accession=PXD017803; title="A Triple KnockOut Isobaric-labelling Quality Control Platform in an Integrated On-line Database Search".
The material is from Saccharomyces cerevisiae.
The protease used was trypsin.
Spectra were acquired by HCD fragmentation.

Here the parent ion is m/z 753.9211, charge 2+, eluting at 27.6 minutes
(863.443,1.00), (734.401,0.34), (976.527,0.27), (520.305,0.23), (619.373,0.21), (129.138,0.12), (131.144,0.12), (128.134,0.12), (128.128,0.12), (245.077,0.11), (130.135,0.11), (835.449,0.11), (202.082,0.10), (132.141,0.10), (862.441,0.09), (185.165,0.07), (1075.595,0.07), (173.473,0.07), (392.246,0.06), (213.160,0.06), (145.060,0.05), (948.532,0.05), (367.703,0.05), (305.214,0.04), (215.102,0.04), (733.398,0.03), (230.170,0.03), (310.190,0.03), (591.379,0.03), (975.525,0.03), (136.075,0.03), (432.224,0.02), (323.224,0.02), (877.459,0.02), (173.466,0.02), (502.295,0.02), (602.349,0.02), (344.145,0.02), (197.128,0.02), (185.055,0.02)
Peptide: (itraq8)-SQVDEIVLVGGS (prob. 99%)
Elemental formula: C58[13C]7H111N16[15N]O23
Mass error: +2.2 ppm
Intensity explained: 71%
Bonds covered: 7 of 11
Measured neutral mass: 1505.828 Da
Labelled peaks: 863.443 b5, 734.401 b4, 976.527 b6, 520.305 b2, 619.373 b3, 245.077 int(DE), 835.449 a5, 202.082 y3-H2O, 185.165 int(IV-CO), 1075.595 b7, 392.246 b1, 213.160 int(IV), 145.060 y2-H2O, 948.532 a6, 305.214 whole tag, 215.102 int(VD), 591.379 a3, 502.295 b2-H2O, 602.349 b3-NH3, 344.145 int(VDE)